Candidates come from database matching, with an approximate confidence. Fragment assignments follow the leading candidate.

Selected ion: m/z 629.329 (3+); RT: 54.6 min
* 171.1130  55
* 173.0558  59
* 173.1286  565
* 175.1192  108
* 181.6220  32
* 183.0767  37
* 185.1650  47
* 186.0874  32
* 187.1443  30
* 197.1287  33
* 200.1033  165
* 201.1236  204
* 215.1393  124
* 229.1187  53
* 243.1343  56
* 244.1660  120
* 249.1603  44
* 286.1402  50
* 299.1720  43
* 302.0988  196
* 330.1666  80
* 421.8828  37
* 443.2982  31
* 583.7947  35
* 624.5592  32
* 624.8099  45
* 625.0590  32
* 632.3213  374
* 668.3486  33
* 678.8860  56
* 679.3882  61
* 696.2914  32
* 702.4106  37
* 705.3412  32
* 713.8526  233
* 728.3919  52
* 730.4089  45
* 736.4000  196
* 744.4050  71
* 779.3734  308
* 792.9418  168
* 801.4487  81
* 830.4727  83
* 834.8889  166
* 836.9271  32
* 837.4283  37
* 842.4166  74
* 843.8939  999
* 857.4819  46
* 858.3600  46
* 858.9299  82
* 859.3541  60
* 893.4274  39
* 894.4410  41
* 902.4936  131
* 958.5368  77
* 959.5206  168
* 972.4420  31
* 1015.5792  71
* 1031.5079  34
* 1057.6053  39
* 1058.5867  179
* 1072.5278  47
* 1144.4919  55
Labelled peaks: y_2 +PK = 244.1660, y_4 +AK = 443.2982, y_6 +DW = 744.4050, y_7 +L = 857.4819, y_8 +T = 958.5368, y_9 +V = 1057.6053, y_12^2 +GNK = 678.8860, y_13^2 +D = 736.4000, y_14^2 +I = 792.9418, b_2 +DG = 173.0558, b_3 +E = 302.0988, y_12^2 M+1 = 679.3882
Leading candidate: DGEIDGNKVTLDWAKPK
Match probability: 99%
Formula: C83H132N22O28 | Calculated monoisotopic mass: 1884.9581 Da | Matched intensity: 17% | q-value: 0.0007 | Neutral mass: 1884.965 Da

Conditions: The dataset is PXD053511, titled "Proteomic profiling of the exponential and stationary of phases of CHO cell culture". The sample was sourced from Cricetulus griseus. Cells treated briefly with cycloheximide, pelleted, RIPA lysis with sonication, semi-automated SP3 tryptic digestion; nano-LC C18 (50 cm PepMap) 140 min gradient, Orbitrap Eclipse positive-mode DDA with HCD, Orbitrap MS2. Conditions of this sample: strain: CHO-K1GS (non-antibody producing); material: cell pellet; medium: CD FortiCHO with 4 mM L-glutamine; treatment: cycloheximide before harvest; dose: 100 µg/ml for 5 min; time: 96 h (exponential phase). Digestion enzyme: trypsin. Instrument used: Orbitrap Eclipse. Fragmentation used: HCD.